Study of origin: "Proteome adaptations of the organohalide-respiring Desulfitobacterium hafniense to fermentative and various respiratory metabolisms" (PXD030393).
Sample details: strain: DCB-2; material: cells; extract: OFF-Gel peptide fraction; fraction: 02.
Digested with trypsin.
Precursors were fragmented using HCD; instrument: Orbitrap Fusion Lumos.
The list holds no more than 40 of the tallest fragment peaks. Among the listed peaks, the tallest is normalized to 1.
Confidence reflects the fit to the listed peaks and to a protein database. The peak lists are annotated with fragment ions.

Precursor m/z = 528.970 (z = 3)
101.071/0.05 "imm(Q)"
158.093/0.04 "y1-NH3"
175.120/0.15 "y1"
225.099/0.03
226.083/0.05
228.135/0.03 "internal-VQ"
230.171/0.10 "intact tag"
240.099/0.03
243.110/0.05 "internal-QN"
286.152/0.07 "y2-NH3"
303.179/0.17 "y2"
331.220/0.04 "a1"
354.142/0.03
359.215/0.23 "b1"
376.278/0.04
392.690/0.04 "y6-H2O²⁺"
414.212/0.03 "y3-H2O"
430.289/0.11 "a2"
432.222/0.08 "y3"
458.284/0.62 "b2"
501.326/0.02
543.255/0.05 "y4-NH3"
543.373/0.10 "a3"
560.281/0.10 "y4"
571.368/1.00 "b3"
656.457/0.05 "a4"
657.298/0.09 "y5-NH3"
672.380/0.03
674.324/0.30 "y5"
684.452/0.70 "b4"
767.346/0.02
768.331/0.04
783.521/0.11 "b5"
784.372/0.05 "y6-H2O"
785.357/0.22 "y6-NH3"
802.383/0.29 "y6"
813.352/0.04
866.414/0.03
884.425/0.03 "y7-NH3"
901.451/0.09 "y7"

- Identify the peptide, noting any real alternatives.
  [TMT6plex]-EVILVQNQEQR
Match confidence: very high